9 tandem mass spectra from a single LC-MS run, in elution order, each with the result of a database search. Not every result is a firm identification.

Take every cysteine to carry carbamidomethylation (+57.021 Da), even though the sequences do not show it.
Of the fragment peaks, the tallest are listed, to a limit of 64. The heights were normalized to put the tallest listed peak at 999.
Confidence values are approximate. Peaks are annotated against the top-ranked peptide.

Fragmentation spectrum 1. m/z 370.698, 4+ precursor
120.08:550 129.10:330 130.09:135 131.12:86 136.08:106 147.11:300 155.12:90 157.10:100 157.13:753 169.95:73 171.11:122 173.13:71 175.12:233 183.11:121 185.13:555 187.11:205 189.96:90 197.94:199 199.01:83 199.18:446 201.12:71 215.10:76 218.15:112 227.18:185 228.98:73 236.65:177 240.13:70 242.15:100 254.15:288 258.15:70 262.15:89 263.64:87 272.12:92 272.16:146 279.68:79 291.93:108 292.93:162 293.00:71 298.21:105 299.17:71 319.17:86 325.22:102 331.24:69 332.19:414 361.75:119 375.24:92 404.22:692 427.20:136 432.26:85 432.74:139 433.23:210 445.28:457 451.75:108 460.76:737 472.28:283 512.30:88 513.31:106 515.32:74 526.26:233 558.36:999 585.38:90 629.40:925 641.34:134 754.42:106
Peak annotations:
y1 +R	175.12
y2 +S	262.15
y3 +G	319.17
y4 +L	432.26
Top candidate: MILHISDTHLGSR [90%]
PTMs: none
Elemental formula: C63H106N20O19S
Monoisotopic mass: 1478.7664 Da

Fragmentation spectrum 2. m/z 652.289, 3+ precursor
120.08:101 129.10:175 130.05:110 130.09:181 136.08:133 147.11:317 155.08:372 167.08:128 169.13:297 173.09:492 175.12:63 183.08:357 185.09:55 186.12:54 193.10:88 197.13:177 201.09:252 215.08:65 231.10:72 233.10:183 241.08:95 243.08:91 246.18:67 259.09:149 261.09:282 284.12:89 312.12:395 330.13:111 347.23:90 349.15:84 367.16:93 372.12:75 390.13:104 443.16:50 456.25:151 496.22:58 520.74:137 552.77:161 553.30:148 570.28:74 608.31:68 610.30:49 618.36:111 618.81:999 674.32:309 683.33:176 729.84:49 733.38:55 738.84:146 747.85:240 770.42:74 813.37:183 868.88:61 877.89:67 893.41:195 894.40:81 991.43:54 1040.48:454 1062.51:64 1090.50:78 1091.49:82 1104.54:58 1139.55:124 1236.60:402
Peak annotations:
y1 +K	147.11
y2 +V	246.18
y3 +T	347.23
y5 +RD	618.36
y6 +D	733.38
y7 +C	893.41
y8 +F	1040.48
y8++	520.74
y9 +V	1139.55
y9++	570.28
y10 +P	1236.60
y10++	618.81
y11++ +E	683.33
y12++ +E	747.85
y13++ +M	813.37
y14++ +E	877.89
b2 +EA	201.09
b3 +E	330.13
y1-H2O	129.10
y1-NH3	130.09
y10-NH3++	610.30
y11-H2O++	674.32
y12-H2O++	738.84
y14-H2O++	868.88
b2-H2O	183.08
b3-H2O	312.12
b4-H2O	443.16
a2	173.09
int PV-CO	169.13
int PV	197.13
int EE-CO	231.10
int EM-CO	233.10
int EE-H2O	241.08
int EM-H2O	243.08
int EE	259.09
int EM	261.09
int EME-H2O	372.12
int EME	390.13
Imm-F	120.08
Top candidate: EAEMEEPVFCDRDTVK [99%]
PTMs: only the fixed ones
Elemental formula: C81H127N21O31S2
Monoisotopic mass: 1953.8448 Da

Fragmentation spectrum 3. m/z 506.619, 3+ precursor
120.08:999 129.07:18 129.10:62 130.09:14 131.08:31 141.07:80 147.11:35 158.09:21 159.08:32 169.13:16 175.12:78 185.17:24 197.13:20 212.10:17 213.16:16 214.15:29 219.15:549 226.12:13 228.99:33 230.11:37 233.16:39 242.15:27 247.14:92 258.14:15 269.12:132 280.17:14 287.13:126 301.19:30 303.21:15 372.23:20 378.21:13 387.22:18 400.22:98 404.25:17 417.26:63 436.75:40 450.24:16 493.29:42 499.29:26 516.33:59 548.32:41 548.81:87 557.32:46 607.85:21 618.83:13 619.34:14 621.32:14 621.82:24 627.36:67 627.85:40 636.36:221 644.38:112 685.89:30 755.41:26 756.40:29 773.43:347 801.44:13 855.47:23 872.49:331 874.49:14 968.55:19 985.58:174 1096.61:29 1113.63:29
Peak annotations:
y1 +R	175.12
y2 +K	303.21
y3 +N	417.26
y4 +V	516.33
y5 +Q	644.38
y6 +E	773.43
y6++	387.22
y7 +V	872.49
y7++	436.75
y8 +L	985.58
y8++	493.29
y9 +Q	1113.63
y9++	557.32
y10++ +T	607.85
y11++ +G	636.36
y12++ +V	685.89
b2 +FV	247.14
y1-NH3	158.09
y5-NH3	627.36
y6-H2O	755.41
y6-NH3	756.40
y6-H2O++	378.21
y7-NH3	855.47
y8-NH3	968.55
y9-NH3	1096.61
y9-H2O++	548.32
y9-NH3++	548.81
y11-NH3++	627.85
a2	219.15
int GT-CO	131.08
int GT-H2O	141.07
int GT	159.08
int LV-CO	185.17
int TQ-H2O	212.10
int LV	213.16
int QL-CO	214.15
int TQ	230.11
int QL	242.15
int VGT	258.14
int GTQ-H2O	269.12
int GTQ	287.13
int GTQL	400.22
Imm-F	120.08
Top candidate: FVGTQLVEQVNKR [99%]
PTMs: none
Elemental formula: C67H112N20O20
Monoisotopic mass: 1516.8362 Da

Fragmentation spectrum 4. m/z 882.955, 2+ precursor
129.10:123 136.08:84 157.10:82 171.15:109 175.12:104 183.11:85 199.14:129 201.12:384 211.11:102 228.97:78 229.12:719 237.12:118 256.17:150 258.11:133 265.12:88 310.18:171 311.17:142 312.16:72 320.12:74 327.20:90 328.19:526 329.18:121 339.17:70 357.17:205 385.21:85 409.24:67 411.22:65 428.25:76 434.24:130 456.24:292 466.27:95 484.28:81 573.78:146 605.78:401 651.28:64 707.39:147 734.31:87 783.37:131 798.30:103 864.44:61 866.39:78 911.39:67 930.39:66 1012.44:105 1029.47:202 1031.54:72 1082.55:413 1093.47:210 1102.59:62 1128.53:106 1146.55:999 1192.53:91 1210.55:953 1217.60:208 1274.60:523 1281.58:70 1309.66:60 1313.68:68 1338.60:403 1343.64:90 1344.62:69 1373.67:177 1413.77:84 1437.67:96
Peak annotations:
y13	1413.77
y13++	707.39
b2 +TY	265.12
y1-H2O	129.10
b13-H2O	1343.64
b13-NH3	1344.62
a2	237.12
Imm-Y	136.08
Top candidate: TYSPVDASLANELEKK [60%]
Apparently also in the isolation window: EVVVGAPTTLM[Oxidation]EAEM[Oxidation]R, 2+, precursor 882.93. Ions: y1 175.12, b2 229.12, b3 328.19, y5 651.28, y7 911.39, y8 1012.44, y11 1281.58, y12 1338.60, y13 1437.67

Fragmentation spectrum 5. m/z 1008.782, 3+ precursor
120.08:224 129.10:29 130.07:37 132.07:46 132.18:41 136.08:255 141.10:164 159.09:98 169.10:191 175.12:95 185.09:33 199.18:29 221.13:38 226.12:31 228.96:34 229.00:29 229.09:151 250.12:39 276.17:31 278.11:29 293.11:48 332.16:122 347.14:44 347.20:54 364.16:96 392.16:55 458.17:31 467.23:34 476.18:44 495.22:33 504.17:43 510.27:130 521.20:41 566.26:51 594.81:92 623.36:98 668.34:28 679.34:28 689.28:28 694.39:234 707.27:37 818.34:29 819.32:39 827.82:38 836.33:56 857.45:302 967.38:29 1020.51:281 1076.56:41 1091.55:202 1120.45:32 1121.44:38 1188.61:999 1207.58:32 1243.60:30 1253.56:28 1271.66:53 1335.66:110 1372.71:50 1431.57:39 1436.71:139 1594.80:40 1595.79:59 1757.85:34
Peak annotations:
y1 +R	175.12
y2 +T	276.17
y3 +A	347.20
y4 +Y	510.27
y5 +L	623.36
y6 +A	694.39
y7 +Y	857.45
y8 +Y	1020.51
y9 +A	1091.55
y10 +P	1188.61
y10++	594.81
y11 +F	1335.66
y11++	668.34
y12 +T	1436.71
y14 +GT	1594.80
y15 +Y	1757.85
b3 +GGN	229.09
b4 +Y	392.16
b5 +E	521.20
b6 +W	707.27
b7 +E	836.33
b9 +FH	1120.45
b5-NH3	504.17
a4	364.16
int PA-CO	141.10
int PA	169.10
int NY-CO	250.12
int NY	278.11
int YE	293.11
int PAY	332.16
int PAYY	495.22
int PAYYA	566.26
Imm-F	120.08
Imm-Y	136.08
Imm-W	159.09
Top candidate: GGNYEWEFHM[Oxidation]YGTTFPAYYALYATR [99%]
PTMs: oxidation on M10
Elemental formula: C143H186N32O40S
Monoisotopic mass: 3023.3225 Da

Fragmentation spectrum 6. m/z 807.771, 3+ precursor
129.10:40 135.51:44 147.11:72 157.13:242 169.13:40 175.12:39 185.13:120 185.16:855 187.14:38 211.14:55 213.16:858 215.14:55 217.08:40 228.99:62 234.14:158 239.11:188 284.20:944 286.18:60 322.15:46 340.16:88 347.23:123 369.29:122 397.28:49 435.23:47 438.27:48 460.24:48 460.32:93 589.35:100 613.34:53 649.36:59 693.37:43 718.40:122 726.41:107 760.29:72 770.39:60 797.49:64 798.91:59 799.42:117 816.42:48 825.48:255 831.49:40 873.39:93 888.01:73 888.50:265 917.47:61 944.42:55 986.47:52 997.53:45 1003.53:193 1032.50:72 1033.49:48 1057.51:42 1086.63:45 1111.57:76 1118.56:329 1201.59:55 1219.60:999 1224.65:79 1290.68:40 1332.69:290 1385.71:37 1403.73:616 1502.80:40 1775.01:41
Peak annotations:
y1 +R	175.12
y8	816.42
y9 +T	917.47
y10 +D	1032.50
y16++	798.91
b5	613.34
b6 +I	726.41
b7 +V	825.48
y14-NH3	1385.71
a7	797.49
Top candidate: RLDEVIVPPLTGVDTGAIDLGDR [90%]
PTMs: none
Elemental formula: C105H177N29O36
Monoisotopic mass: 2420.2911 Da
Apparently also in the isolation window: THTLPVPLLNILNGGLHAGNMLK, 3+, precursor 808.46. Ions: y1 147.11, b2 239.11, b3 340.16, b6 649.36, y10 997.53, b10 1086.63, y11 1111.57, y12 1224.65, y17 1775.01

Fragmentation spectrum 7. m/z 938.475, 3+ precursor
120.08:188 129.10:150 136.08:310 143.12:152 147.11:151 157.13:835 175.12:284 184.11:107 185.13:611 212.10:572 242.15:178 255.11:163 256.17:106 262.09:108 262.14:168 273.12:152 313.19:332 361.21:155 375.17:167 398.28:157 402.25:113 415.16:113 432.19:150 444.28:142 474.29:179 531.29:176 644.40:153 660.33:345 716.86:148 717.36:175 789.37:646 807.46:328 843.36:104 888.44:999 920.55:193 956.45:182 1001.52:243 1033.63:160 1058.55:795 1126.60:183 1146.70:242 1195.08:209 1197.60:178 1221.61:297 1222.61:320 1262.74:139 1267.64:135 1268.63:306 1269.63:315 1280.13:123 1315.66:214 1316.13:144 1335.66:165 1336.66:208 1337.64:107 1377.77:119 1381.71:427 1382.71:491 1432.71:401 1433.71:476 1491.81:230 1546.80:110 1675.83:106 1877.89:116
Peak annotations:
y1 +R	175.12
y3 +VQ	402.25
y4 +E	531.29
y5 +E	660.33
y6 +E	789.37
y7 +V	888.44
y8 +I	1001.52
y9 +G	1058.55
y10 +Y	1221.61
y11 +N	1335.66
y12 +P	1432.71
y12++	716.86
b2 +AL	185.13
b3 +A	256.17
b4 +G	313.19
b13	1268.63
b14 +L	1381.71
b23-H2O++	1197.60
a2	157.13
int PN-CO	184.11
int PN	212.10
int LAG	242.15
int PNY	375.17
int PNYG	432.19
Imm-F	120.08
Imm-Y	136.08
y12++ M+1	717.36
y10 M+1	1222.61
b13 M+1	1269.63
y11 M+1	1336.66
b14 M+1	1382.71
y12 M+1	1433.71
Top candidate: ALAGLGGIFHSDELPNYGIVEEEVQR [99%]
PTMs: none
Elemental formula: C125H193N33O41
Monoisotopic mass: 2812.4032 Da
Apparently also in the isolation window: AGGSINDTQLIYGIIVDK, 2+, precursor 939.00. Ions: y1 147.11, y2 262.14, b4 273.12, y3 361.21, y4 474.29, y7 807.46, y8 920.55, y9 1033.63, y11 1262.74, y12 1377.77, y13 1491.81

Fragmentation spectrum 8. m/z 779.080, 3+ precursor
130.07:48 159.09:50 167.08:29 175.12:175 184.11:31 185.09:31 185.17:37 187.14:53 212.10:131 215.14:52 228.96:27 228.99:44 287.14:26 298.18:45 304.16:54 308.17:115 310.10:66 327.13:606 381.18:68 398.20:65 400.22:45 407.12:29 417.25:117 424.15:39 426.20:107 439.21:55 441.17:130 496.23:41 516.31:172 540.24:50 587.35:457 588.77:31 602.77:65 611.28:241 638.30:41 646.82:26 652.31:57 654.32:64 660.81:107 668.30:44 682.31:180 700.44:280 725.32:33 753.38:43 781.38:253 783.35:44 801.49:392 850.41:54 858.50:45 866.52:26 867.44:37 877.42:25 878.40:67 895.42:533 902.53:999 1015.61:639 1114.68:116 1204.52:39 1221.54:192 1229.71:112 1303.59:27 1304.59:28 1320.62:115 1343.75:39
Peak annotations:
y1 +R	175.12
y2 +E	304.16
y3 +L	417.25
y4 +V	516.31
y5 +A	587.35
y6 +I	700.44
y7 +T	801.49
y8 +T	902.53
y9 +I	1015.61
y10 +V	1114.68
y11 +D	1229.71
y12 +N	1343.75
b3 +IGH	308.17
b4 +M	439.21
b5 +G	496.23
b6 +W	682.31
b7 +V	781.38
b8 +N	895.42
b11 +PND	1221.54
b11++	611.28
b12 +V	1320.62
b12++	660.81
y2-NH3	287.14
y3-NH3	400.22
b8-H2O	877.42
b8-NH3	878.40
b11-NH3	1204.52
b11-NH3++	602.77
b12-NH3	1303.59
a6	654.32
a7	753.38
int NP-CO	184.11
int IT-CO	187.14
int NP	212.10
int IT	215.14
int PND	327.13
int PNDV	426.20
int NPND	441.17
Imm-W	159.09
b12-NH3 M+1	1304.59
Top candidate: IGHMGWVNPNDVITTIAVLER [99%]
PTMs: none
Elemental formula: C104H167N29O30S
Monoisotopic mass: 2334.2154 Da

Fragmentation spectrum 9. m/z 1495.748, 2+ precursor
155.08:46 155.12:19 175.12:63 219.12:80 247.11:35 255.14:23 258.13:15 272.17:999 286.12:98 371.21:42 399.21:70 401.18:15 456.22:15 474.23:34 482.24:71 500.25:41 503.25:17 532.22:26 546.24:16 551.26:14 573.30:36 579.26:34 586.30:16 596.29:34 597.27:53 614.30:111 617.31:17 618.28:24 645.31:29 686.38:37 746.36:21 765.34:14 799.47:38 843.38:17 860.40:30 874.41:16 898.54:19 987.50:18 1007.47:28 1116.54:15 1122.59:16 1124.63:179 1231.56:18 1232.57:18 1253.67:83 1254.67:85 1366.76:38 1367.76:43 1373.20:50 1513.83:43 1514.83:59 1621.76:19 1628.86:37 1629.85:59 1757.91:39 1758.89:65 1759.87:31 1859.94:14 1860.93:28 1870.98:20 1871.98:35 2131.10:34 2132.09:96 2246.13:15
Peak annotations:
y1 +R	175.12
y2 +P	272.17
y4 +SD	474.23
y5 +V	573.30
y6 +L	686.38
y7 +L	799.47
y8 +V	898.54
y10 +PE	1124.63
y11 +E	1253.67
y12 +I	1366.76
y13 +F	1513.83
y14 +D	1628.86
y16 +LE	1870.98
y18 +PY	2131.10
b2 +M[Oxidation]V	247.11
b4 +PG	401.18
b5 +M	532.22
b6 +L	645.31
b7 +T	746.36
b8 +N	860.40
y2-NH3	255.14
y4-H2O	456.22
a2	219.12
a6	617.31
int PG	155.08
int PGM	286.12
int PGML	399.21
int PGMLT	500.25
int PYLE	503.25
int PGMLTN	614.30
int PYLED	618.28
int PYLEDF	765.34
y11 M+1	1254.67
y12 M+1	1367.76
y13 M+1	1514.83
y14 M+1	1629.85
y16 M+1	1871.98
Top candidate: M[Oxidation]VPGMLTNPYLEDFIEPEVLLVSDPR [99%]
PTMs: oxidation on M1
Elemental formula: C135H212N30O42S2
Monoisotopic mass: 2989.4817 Da

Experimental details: Recorded for this sample: organism: Metallosphaera javensis; material: whole cells; treatment: none (host monoculture). Enzyme: trypsin. The spectra come from Orbitrap Exploris 480, and fragmentation was by HCD.